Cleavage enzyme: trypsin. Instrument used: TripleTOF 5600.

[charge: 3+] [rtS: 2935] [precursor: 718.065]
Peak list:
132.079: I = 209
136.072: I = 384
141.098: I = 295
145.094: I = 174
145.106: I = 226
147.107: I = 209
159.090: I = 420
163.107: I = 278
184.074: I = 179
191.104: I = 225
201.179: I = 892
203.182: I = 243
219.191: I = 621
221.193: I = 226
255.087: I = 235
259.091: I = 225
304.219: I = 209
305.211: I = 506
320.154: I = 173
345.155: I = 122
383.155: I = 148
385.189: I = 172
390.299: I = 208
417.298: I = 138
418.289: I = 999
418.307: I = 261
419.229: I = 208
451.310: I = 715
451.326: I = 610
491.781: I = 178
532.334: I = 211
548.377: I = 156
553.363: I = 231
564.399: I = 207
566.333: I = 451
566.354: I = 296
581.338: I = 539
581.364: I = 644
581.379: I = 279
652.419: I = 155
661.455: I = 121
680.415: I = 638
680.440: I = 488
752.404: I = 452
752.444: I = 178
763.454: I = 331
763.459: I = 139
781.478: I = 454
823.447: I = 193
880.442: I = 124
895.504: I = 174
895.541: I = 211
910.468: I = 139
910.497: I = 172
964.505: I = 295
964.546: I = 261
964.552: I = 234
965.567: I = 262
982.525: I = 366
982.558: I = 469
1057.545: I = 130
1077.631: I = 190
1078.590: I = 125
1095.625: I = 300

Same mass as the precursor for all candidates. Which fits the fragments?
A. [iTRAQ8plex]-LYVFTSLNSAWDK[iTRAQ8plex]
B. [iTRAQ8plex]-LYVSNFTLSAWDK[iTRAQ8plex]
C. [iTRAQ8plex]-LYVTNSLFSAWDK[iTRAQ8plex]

[iTRAQ8plex]-LYVTNSLFSAWDK[iTRAQ8plex], labeled C. b and y ions matched to peaks: 7 for A, 7 for B and 12 for C.

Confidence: almost certain
Matched peaks:
W immonium	159.090
cleaved tag	305.211
internal SAW	345.155
a1	390.299
b1	418.289
internal LFSA	419.229
y1	451.326
a2	553.363
y2	566.354
b2	581.364
b3	680.440
b4-H2O	763.459
b4	781.478
y4	823.447
b5	895.504
y5	910.497
b6-H2O	964.546
b6	982.558
y6	1057.545
b7-H2O	1077.631
b7-NH3	1078.590
b7	1095.625